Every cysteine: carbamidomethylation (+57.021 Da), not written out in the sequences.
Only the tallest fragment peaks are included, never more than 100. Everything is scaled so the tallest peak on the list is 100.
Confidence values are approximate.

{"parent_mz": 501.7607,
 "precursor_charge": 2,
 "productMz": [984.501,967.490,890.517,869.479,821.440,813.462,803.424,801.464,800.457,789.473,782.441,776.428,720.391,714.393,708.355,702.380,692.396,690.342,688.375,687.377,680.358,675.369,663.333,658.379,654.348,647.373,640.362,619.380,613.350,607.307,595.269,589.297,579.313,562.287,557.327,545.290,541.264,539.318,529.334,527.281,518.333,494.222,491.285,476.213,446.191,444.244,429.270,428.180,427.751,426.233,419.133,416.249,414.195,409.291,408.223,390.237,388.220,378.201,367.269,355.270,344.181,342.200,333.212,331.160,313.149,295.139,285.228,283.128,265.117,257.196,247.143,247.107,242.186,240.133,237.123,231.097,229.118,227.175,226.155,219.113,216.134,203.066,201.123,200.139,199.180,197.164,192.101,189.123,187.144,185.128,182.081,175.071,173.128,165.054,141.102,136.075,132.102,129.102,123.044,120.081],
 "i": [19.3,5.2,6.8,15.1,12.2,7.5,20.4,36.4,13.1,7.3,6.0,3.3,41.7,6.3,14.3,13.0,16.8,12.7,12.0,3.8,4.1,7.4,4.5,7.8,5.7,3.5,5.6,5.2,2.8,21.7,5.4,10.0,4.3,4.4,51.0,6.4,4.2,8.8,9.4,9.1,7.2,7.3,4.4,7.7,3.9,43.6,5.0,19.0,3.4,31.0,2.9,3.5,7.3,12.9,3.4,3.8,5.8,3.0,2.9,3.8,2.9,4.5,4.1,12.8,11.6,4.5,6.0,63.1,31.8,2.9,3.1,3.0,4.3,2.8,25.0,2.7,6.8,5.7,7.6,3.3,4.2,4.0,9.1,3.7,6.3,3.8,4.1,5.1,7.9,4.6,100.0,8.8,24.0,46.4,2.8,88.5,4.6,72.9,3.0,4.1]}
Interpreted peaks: [(182.081, "y1 +Y"), (283.128, "y2 +T"), (446.191, "y3 +Y"), (800.457, "y6 +KLI"), (203.066, "b2 +DS"), (331.160, "b3 +K"), (444.244, "b4 +L"), (557.327, "b5 +I"), (720.391, "b6 +Y"), (821.440, "b7 +T"), (265.117, "y2-H2O"), (428.180, "y3-H2O"), (541.264, "y4-H2O"), (654.348, "y5-H2O"), (782.441, "y6-H2O"), (869.479, "y7-H2O"), (313.149, "b3-H2O"), (426.233, "b4-H2O"), (539.318, "b5-H2O"), (702.380, "b6-H2O"), (803.424, "b7-H2O"), (175.071, "a2"), (416.249, "a4"), (529.334, "a5"), (692.396, "a6"), (199.180, "internal-LI-CO"), (216.134, "internal-SK"), (227.175, "internal-LI"), (242.186, "internal-KL"), (355.270, "internal-KLI"), (378.201, "internal-IYT"), (390.237, "internal-LIY"), (491.285, "internal-LIYT"), (518.333, "internal-KLIY"), (136.075, "imm(Y)")]
Ranking:
#1 DSKLIYTY [0.99]
Elemental formula: C47H71N9O15
Error: -0.1 ppm
Intensity explained: 54%
Bond coverage: 6 of 7
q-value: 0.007
Protein match: Unconventional myosin-Va (MYO5A, Q9Y4I1)
Precursor neutral mass: 1001.507 Da

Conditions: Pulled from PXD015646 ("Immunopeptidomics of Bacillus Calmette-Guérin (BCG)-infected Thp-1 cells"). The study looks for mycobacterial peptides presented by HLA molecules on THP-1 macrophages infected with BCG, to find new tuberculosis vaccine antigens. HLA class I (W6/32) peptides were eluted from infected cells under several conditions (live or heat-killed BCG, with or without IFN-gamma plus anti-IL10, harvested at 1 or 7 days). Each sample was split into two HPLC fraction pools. No protease digestion was performed before the peptides were measured. Mass spectrometer: Orbitrap Fusion Lumos.